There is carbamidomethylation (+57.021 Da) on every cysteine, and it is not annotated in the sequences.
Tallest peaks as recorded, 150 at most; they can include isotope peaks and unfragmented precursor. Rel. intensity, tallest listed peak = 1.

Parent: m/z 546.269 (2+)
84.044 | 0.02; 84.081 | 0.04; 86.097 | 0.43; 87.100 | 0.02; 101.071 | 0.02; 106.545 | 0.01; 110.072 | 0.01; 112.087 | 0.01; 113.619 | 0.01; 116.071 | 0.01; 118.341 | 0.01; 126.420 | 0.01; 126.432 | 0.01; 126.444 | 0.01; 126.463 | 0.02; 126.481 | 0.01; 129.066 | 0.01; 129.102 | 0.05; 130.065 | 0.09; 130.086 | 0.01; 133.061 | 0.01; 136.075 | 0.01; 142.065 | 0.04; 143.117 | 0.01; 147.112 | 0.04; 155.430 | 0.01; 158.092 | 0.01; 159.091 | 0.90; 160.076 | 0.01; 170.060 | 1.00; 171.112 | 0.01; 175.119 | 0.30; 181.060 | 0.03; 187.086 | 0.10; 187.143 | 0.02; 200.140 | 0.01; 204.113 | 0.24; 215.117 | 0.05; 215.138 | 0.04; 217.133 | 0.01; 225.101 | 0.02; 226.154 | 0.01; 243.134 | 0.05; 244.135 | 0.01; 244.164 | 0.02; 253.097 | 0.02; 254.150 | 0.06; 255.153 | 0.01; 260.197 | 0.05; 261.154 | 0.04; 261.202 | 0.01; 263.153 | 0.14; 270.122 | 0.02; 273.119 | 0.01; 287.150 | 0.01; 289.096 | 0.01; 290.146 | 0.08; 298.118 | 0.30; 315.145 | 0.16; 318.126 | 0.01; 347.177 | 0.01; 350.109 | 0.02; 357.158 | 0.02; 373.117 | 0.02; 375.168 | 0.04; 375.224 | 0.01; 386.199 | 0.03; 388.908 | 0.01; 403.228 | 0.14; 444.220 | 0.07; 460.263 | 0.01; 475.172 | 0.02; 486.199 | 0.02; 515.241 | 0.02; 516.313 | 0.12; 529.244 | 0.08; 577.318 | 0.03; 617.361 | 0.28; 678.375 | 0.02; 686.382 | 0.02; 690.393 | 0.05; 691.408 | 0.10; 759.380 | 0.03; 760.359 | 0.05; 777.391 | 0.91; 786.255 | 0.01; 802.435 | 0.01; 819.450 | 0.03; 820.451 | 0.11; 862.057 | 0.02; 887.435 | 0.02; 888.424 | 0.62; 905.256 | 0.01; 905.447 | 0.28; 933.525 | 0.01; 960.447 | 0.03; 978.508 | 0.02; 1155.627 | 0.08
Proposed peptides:
  WQCTLLDR (99%)
Mods: only the fixed ones; Formula: C47H74N14O14S; Explained intensity: 62%; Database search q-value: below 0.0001; Protein: Uncharacterized protein (SMACR_00856, A0A8S9A6U6); Species: Sordaria macrospora; Residues the ladder does not order: none
Peak identities:
y1	175.12
y2	290.15
y3	403.23
y4	516.31
y5	617.36
y6	777.39
y7	905.45
b2	315.15
b3	475.17
y1-NH3	158.09
y2-NH3	273.12
y3-NH3	386.20
y6-H2O	759.38
y6-NH3	760.36
y7-H2O	887.44
y7-NH3	888.42
y7-H2O++	444.22
b2-NH3	298.12
a2	287.15
internal TL-CO	187.14
internal TL	215.14
internal QC	289.10
internal CTL-H2O	357.16
internal CTL	375.17
immonium Q-NH3	84.04
immonium L/I	86.10
immonium Q	101.07
immonium R-NH3	112.09
immonium W	159.09
immonium L/I M+1	87.10

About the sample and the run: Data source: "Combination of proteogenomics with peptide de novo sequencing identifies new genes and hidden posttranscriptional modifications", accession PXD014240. The origin of the sample is Sordaria macrospora. Experimental condition: strain: R19027 (wild type); genotype: wild type; genome: PRJNA391581; material: mycelium; time: 7 days; medium: BMM liquid medium; method: trypsin digestion, pH 8. The proteins underwent trypsin digestion.